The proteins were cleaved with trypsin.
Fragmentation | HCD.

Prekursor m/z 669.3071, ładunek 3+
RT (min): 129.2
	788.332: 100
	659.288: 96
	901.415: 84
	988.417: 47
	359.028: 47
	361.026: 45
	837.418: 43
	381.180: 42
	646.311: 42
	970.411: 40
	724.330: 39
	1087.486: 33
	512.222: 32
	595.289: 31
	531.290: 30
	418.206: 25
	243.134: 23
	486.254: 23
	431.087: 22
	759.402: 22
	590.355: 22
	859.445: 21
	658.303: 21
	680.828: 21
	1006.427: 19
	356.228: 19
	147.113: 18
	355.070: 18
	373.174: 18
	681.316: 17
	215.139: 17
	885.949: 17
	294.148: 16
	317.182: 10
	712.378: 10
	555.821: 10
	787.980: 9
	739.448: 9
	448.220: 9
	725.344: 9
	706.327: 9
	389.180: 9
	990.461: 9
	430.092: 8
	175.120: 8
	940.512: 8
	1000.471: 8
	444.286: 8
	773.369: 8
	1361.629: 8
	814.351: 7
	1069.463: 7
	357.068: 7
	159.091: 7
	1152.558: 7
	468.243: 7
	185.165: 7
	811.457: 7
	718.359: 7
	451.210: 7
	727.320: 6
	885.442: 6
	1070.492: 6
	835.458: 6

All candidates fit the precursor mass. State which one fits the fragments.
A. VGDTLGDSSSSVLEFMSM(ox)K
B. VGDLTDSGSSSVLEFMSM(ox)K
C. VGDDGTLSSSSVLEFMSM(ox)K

The answer is A, VGDTLGDSSSSVLEFMSM(ox)K. Matched b and y ion counts: 13 for A, 11 for B and 11 for C.

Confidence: 99%
Explained peaks: 788.332 [y(6)]; 659.288 [y(5)]; 901.415 [y(7)]; 988.417 [b(11)-H2O]; 837.418 [y(7)-CH4SO]; 381.180 [y(3)]; 724.330 [y(6)-CH4SO]; 1087.486 [b(12)-H2O]; 512.222 [y(4)]; 595.289 [y(5)-CH4SO]; 243.134 [internal LE]; 486.254 [b(5)]; 658.303 [b(7)]; 1006.427 [b(11)]; 147.113 [y(1)]; 373.174 [b(4)]; 215.139 [internal TL]; 294.148 [y(2)]; 317.182 [y(3)-CH4SO]; 448.220 [y(4)-CH4SO]; 1000.471 [y(8)]; 814.351 [b(9)-H2O]; 468.243 [b(5)-H2O]; 451.210 [y(7)(2+)]; 727.320 [b(8)-H2O]; 1070.492 [y(9)-NH3]